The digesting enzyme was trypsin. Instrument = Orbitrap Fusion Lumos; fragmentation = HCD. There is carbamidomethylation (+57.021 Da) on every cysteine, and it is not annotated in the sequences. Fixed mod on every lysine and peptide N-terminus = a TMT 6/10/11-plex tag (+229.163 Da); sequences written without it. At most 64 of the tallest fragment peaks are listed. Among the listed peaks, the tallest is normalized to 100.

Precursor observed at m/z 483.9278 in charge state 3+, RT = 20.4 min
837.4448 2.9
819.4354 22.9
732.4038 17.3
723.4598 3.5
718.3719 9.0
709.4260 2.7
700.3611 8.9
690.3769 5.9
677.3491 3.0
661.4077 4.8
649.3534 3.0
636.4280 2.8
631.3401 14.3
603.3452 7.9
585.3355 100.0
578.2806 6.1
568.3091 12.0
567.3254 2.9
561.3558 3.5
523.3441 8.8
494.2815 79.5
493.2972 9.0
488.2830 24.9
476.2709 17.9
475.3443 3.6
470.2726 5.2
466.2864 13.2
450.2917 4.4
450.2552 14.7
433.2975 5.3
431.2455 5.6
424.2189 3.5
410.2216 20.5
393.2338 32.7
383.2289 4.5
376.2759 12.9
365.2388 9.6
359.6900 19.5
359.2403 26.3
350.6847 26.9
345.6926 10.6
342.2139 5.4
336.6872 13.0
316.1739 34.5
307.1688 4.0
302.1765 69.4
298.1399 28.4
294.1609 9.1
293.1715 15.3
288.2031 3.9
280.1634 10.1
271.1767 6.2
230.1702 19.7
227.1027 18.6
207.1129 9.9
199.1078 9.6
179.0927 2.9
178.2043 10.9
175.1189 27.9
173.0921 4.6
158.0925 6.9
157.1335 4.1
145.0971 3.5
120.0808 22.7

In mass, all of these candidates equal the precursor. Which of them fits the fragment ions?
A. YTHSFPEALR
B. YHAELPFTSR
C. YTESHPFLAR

A: YTHSFPEALR. Matched b and y ions: 15 for A, 2 for B and 5 for C.

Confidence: high, 99%
Ion assignments: immonium F 120.08, y1-NH3 158.09, y1 175.12, int PE-CO 199.11, int PE 227.10, tag ion 230.17, y2-NH3 271.18, y2 288.20, y5^2 293.17, int PEA 298.14, b3-H2O^2 307.17, b3^2 316.17, y3-NH3 342.21, b4-H2O^2 350.68, y3 359.24, b4^2 359.69, a1 365.24, b1 393.23, y7^2 410.22, b5-H2O^2 424.22, a2 466.29, y4-H2O 470.27, b2-H2O 476.27, y4 488.28, b2 494.28, y5-H2O 567.33, y5-NH3 568.31, y5 585.34, a3 603.35, b3 631.34, a4 690.38, b4-H2O 700.36, b4 718.37, y6 732.40, y7 819.44